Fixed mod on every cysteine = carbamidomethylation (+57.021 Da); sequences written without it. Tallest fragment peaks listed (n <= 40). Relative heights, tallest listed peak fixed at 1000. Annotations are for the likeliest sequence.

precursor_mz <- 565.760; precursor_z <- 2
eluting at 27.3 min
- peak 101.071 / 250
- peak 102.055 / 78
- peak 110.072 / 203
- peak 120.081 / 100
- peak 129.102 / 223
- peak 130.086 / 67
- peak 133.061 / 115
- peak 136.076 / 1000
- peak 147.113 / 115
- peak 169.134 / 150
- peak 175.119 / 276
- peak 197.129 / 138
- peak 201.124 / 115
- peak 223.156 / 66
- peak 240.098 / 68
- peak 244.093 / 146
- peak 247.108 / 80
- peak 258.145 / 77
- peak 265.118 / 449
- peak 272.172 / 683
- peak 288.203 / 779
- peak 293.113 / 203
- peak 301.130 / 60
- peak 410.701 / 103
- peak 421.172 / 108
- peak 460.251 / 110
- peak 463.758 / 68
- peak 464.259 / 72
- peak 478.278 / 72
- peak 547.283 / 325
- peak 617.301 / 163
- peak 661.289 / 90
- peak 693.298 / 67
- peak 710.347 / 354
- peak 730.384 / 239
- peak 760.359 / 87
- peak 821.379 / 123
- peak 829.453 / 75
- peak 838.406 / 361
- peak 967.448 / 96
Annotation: 175.119 is y1 +R, 288.203 is y2 +I, 460.251 is y4 +GD, 547.283 is y5 +S, 710.347 is y6 +Y, 838.406 is y7 +Q, 967.448 is y8 +E, 293.113 is b2 +YE, 421.172 is b3 +Q, 821.379 is y7-17, 410.701 is y7-18(2+), 265.118 is a2, 101.071 is imm(Q), 102.055 is imm(E), 136.076 is imm(Y)
Best match: YEQYSGDIR, secure, 99%
PTMs: none; Molecular formula: C49H71N13O18; Calculated monoisotopic mass: 1129.5040 Da; Share of listed intensity explained: 58%; Protein match: Dedicator of cytokinesis protein 10 (Dock10, Q8BZN6); Species: Mus musculus; Order not fixed by the main ion series: G6-D7

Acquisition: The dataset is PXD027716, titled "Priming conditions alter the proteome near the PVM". The analysed material came from Mus musculus. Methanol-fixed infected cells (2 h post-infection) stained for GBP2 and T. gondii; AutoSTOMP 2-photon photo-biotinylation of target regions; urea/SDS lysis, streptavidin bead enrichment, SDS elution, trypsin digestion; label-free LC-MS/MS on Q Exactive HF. Sample details: strain: T. gondii ME49 expressing GFP and luciferase; material: bone marrow-derived dendritic cells; treatment: Toxoplasma gondii infection; time: 2 h post-infection. The digest was prepared with trypsin. MS2 spectra: HCD, acquired on Q Exactive HF.